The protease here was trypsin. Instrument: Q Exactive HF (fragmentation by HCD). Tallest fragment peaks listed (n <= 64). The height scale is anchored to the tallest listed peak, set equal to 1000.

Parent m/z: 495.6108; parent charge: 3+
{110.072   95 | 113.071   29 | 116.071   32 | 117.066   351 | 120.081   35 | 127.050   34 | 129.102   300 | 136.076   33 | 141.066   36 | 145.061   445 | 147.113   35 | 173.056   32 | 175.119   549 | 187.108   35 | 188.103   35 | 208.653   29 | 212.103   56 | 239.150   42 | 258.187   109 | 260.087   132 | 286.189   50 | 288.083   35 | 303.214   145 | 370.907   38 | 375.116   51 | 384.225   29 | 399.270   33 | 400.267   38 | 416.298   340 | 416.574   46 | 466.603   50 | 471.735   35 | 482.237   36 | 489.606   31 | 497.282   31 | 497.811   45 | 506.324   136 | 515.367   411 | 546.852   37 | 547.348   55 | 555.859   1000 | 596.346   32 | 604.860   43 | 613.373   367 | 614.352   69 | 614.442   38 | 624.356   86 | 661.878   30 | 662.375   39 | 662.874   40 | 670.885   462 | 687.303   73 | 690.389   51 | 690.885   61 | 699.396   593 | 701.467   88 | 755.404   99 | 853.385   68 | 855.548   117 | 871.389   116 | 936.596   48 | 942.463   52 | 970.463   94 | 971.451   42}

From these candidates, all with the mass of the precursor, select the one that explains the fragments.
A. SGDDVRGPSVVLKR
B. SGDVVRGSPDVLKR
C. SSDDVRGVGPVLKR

A, that is, SGDDVRGPSVVLKR.

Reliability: 99%
Ion assignments: 555.859 (y10^2) | 699.396 (y13^2) | 175.119 (y1) | 670.885 (y12^2) | 145.061 (b2) | 515.367 (y4) | 613.373 (y11^2) | 117.066 (a2) | 416.298 (y3) | 303.214 (y2) | 506.324 (y9^2) | 260.087 (b3) | 855.548 (y8) | 871.389 (b9) | 258.187 (y4^2) | 970.463 (b10) | 701.467 (y6) | 687.303 (b7) | 853.385 (b9-H2O) | 690.885 (y13-NH3^2) | 547.348 (y10-NH3^2) | 942.463 (a10) | 690.389 (y13-H2O^2) | 375.116 (b4) | 466.603 (y13^3) | 286.189 (y2-NH3) | 497.811 (y9-NH3^2) | 604.860 (y11-NH3^2) | 662.874 (y12-NH3^2 iso1) | 662.375 (y12-NH3^2) | 546.852 (y10-H2O^2) | 288.083 (int. GDD) | 187.108 (int. SV) | 127.050 (b2-H2O) | 399.270 (y3-NH3) | 173.056 (int. GD) | 489.606 (parent-H2O^3) | 661.878 (y12-H2O^2) | 208.653 (y3^2)